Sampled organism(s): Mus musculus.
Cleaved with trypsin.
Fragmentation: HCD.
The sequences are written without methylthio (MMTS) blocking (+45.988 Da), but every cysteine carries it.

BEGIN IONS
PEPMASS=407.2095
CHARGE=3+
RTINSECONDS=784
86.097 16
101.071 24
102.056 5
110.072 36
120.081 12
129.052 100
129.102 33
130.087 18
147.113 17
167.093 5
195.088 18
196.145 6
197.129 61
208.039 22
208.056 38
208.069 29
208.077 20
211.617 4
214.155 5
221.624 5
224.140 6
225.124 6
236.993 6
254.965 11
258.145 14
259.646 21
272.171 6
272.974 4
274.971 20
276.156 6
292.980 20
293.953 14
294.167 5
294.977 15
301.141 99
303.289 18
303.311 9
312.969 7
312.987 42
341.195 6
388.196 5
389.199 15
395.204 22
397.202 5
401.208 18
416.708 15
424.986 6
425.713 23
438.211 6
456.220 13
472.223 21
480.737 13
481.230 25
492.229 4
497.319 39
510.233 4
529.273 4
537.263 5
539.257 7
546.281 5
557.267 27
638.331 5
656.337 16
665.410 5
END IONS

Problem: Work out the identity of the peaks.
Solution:
m/z 147.11: y1
m/z 341.20: y3
m/z 456.22: y4
m/z 656.34: y6
m/z 397.20: y7++
m/z 425.71: y8++
m/z 546.28: y10++
m/z 537.26: b10++
m/z 129.10: y1-H2O
m/z 130.09: y1-NH3
m/z 438.21: y4-H2O
m/z 638.33: y6-H2O
m/z 388.20: y7-H2O++
m/z 416.71: y8-H2O++
m/z 480.74: y9-H2O++
m/z 481.23: y9-NH3++
m/z 224.14: b2-H2O
m/z 225.12: b2-NH3
m/z 101.07: a1
m/z 214.16: a2
m/z 401.21: precursor-H2O+++
m/z 395.20: int(GHTV)
m/z 86.10: imm. L/I
m/z 110.07: imm. H

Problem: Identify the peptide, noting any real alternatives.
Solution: QLQGHTVDGHK, confident, 98%

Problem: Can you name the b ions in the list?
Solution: b10.

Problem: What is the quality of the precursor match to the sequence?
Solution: The calculated m/z equals 407.2108; accordingly, the error equals -3.2 ppm.